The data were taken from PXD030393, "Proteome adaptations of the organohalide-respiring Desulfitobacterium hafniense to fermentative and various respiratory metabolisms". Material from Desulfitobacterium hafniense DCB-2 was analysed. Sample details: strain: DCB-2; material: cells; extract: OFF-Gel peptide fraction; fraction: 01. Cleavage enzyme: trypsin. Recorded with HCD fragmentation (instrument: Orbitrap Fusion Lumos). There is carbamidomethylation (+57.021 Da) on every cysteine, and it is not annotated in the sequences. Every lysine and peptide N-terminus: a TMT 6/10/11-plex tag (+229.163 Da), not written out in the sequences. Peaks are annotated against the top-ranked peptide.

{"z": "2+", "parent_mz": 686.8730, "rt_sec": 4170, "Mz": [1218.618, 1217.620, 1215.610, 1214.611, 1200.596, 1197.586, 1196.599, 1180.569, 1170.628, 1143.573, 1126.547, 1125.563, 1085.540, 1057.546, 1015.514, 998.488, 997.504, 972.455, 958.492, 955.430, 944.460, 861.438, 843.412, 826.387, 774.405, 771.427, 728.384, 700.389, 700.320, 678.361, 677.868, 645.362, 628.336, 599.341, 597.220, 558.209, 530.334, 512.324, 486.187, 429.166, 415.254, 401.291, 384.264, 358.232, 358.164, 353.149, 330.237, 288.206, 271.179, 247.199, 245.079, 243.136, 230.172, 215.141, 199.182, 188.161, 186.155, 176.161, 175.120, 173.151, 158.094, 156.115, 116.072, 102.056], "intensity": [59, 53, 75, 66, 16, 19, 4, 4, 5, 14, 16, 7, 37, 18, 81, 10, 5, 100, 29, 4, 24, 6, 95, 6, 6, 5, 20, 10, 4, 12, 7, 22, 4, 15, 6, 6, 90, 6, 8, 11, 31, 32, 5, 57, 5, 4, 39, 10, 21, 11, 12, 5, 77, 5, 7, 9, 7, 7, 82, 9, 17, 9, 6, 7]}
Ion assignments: 102.06 = imm(E); 158.09 = y1-NH3; 175.12 = y1; 215.14 = internal EL-CO; 230.17 = intact tag; 243.14 = internal EL; 245.08 = internal ED; 271.18 = y2-NH3; 288.21 = y2; 330.24 = a1; 358.16 = internal DEL; 358.23 = b1; 384.26 = y3-NH3; 401.29 = y3; 415.25 = b2; 429.17 = internal PSED; 512.32 = y4-H2O; 530.33 = y4; 558.21 = internal PSEDE; 599.34 = b4; 628.34 = y5-NH3; 645.36 = y5; 677.87 = parent-H2O²⁺; 678.36 = parent-NH3²⁺; 700.39 = a5; 728.38 = b5; 774.41 = y6; 826.39 = b6-NH3; 843.41 = b6; 861.44 = y7; 944.46 = a7; 955.43 = b7-NH3; 958.49 = y8; 972.46 = b7; 997.50 = y9-H2O; 998.49 = y9-NH3; 1015.51 = y9; 1057.55 = a8; 1085.54 = b8
Peptide call: QGPSEDELLR, very strong
Modifications: only the fixed ones
Chemical formula: C55[13C]4H98N15[15N]O21
Calculated monoisotopic mass: 1371.7197 Da
Error: +8.6 ppm
Matched intensity: 71%
Cleavages seen: 9 of 9
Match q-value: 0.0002
Protein's organism: Desulfitobacterium hafniense
Observed mass: 1371.731 Da
Stretches of unproven order: none